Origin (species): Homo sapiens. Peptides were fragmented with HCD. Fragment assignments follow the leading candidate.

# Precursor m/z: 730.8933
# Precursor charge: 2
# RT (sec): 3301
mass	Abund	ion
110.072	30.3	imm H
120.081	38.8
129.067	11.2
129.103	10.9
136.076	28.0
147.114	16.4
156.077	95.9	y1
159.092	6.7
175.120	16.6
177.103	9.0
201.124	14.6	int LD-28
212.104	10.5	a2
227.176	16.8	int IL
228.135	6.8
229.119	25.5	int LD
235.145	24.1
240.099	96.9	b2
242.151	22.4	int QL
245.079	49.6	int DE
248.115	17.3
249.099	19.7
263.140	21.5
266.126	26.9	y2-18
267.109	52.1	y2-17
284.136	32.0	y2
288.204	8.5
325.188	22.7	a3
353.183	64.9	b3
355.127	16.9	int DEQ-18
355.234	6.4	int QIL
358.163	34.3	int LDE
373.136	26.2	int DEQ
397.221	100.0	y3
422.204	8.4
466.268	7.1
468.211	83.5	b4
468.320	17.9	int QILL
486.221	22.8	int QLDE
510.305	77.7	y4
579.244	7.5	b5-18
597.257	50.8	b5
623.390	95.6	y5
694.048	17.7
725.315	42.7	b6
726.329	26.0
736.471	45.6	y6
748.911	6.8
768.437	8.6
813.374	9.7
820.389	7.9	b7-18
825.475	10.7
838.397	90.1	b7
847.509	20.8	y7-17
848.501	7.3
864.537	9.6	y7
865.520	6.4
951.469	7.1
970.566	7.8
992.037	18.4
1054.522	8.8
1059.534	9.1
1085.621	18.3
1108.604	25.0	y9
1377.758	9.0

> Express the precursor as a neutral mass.
Neutral mass: 1459.772 Da; formula: (m/z − 1.00728) × 2.

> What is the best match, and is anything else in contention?
1. (pyro)-QQLDEQILLLQH | 0.99

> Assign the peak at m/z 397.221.
m/z 397.221 is y3: the last 3 residues (LQH), charge 1+.

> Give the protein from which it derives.
PALM2-AKAP2 fusion protein (PALM2AKAP2, Q9Y2D5), residues 29 to 40.